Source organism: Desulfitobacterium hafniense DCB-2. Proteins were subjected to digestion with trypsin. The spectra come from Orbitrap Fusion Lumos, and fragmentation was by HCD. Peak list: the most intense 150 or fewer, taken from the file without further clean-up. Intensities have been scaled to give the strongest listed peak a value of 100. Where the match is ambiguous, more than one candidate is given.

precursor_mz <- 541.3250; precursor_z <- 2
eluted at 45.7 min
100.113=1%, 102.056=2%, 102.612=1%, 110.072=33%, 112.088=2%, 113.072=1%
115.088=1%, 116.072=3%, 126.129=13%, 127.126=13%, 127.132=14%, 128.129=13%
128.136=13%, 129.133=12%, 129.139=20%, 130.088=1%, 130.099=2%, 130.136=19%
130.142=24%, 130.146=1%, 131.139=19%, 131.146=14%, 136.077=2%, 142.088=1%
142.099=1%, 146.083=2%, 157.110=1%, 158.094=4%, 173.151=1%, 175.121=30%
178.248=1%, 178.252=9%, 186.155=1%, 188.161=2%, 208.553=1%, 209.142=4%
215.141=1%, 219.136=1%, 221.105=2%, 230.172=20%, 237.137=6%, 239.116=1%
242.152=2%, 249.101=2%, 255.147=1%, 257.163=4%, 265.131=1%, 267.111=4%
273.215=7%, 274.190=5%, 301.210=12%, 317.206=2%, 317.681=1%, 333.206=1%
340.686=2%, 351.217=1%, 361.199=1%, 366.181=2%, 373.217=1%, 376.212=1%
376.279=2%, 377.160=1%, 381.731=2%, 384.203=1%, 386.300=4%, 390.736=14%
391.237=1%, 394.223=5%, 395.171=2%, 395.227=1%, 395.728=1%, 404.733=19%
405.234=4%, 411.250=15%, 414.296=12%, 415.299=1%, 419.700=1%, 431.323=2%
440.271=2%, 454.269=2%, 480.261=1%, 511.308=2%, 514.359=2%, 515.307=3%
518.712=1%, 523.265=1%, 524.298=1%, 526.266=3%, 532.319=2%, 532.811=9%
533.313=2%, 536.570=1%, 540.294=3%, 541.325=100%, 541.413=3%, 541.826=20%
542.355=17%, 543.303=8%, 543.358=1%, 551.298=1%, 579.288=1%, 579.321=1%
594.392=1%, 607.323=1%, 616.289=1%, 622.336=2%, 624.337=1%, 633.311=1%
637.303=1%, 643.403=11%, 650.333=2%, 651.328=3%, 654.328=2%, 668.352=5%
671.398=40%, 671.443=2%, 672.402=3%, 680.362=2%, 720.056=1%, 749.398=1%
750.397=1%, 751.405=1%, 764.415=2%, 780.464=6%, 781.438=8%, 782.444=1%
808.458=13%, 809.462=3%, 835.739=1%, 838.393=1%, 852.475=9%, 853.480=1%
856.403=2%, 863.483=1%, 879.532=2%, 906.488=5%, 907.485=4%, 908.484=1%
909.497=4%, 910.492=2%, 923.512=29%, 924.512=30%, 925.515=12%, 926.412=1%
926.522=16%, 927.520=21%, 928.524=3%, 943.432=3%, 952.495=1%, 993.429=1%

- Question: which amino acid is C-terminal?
  It is arginine (R).

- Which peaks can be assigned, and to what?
  102.06 Imm-E; 110.07 Imm-H; 112.09 Imm-R-NH3; 126.13 reporter; 127.13 reporter; 127.13 reporter; 128.13 reporter; 128.14 reporter; 129.13 reporter; 129.14 reporter; 130.14 reporter; 130.14 reporter; 130.15 reporter; 131.14 reporter; 131.15 reporter; 157.11 y(1)-H2O; 158.09 y(1)-NH3; 175.12 y(1); 209.14 internal HV-CO; 230.17 whole tag; 237.14 internal HV; 239.12 internal EH-CO; 242.15 internal IQ; 249.10 internal EH-H2O; 257.16 y(2)-NH3; 267.11 internal EH; 273.22 a(1); 274.19 y(2); 301.21 b(1); 366.18 internal EHV; 377.16 internal QEH-H2O; 386.30 a(2); 394.22 y(3)-NH3; 395.17 internal QEH; 395.23 y(3)-NH3+i; 404.73 b(5)²⁺; 405.23 b(5)²⁺+i; 411.25 y(3); 414.30 b(2); 415.30 b(2)+i; 454.27 b(6)²⁺; 514.36 a(3); 523.27 y(4)-NH3; 532.32 p-H2O²⁺; 532.81 p-NH3²⁺; 533.31 p-NH3²⁺+i; 541.33 p²⁺; 541.83 p²⁺+i; 643.40 a(4); 651.33 y(5)-NH3; 668.35 y(5); 671.40 b(4); 672.40 b(4)+i; 764.42 y(6)-NH3; 780.46 a(5); 781.44 y(6); 782.44 y(6)+i; 808.46 b(5); 809.46 b(5)+i

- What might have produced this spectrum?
  (tmt)-AIQEHVR
Assignment confidence: 90%

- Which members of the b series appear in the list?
  b1, b2, b4, b5 and b6.

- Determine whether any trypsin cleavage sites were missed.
  Count: 0.

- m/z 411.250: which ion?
  At m/z 411.250 the ion is y(3), which denotes the last 3 residues (HVR), charge 1+.